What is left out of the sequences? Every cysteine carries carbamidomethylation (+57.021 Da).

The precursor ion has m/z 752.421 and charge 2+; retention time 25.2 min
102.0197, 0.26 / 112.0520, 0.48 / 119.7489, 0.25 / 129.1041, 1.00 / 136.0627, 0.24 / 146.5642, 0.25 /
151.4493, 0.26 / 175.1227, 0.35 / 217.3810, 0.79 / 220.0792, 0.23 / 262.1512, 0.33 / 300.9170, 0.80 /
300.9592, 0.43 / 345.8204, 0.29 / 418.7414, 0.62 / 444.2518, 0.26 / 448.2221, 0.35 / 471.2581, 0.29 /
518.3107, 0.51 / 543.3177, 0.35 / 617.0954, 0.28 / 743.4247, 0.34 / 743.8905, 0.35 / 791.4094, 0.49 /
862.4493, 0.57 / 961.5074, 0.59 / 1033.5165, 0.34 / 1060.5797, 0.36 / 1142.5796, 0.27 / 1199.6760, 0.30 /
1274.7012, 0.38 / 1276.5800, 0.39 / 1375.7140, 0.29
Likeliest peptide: KTDVVVAGTDAGSKR, fairly confident, 90%
Intensity explained: 36%
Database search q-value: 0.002
Protein: DNA ligase (ligA, A0A1D2LXL3)
Neutral mass: 1502.827 Da
Residues whose order the peaks leave open: D3-V4, G8-D10, A11-K14
Peak labels:
175.1227: y1
444.2518: b4
518.3107: y5
543.3177: b5
743.4247: precursor-18(2+)
743.8905: precursor-17(2+)
791.4094: y8
862.4493: y9
961.5074: y10
1060.5797: y11
1274.7012: y13
1375.7140: y14

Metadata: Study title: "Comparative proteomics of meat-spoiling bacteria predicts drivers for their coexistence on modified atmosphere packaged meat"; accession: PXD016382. For digestion, trypsin was used. Fragmentation: HCD; instrument: Q Exactive HF-X.